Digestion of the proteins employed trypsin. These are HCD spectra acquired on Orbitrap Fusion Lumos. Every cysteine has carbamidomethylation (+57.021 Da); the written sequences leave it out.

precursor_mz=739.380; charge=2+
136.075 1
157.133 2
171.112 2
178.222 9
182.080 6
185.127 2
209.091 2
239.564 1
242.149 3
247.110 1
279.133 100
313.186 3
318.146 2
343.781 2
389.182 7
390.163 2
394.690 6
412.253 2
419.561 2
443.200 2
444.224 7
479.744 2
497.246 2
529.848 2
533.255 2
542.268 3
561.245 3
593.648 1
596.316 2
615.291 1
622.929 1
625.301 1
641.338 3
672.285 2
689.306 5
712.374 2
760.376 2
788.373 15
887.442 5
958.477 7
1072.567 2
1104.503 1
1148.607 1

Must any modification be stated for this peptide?
Yes, the peptide carries oxidation on M1.

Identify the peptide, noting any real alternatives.
M[+15.9949]VAGWQVVALQPY - almost certain, 99%

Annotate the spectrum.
{"136.075": "imm. Y", "157.133": "int AL-CO", "171.112": "int VA", "182.080": "y1", "185.127": "int AL", "242.149": "int LQ", "247.110": "b2", "279.133": "y2", "313.186": "int ALQ", "318.146": "b3", "389.182": "y3-H2O", "390.163": "y3-NH3", "412.253": "int VALQ", "443.200": "int AGWQ", "497.246": "b5-CH4SO", "533.255": "a5", "561.245": "b5", "689.306": "b6", "760.376": "a7", "788.373": "b7", "887.442": "b8", "958.477": "b9"}

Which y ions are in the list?
y1 and y2.

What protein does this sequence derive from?
Probable M18 family aminopeptidase 2 (apeB, I7FLC6), residues 91 to 103.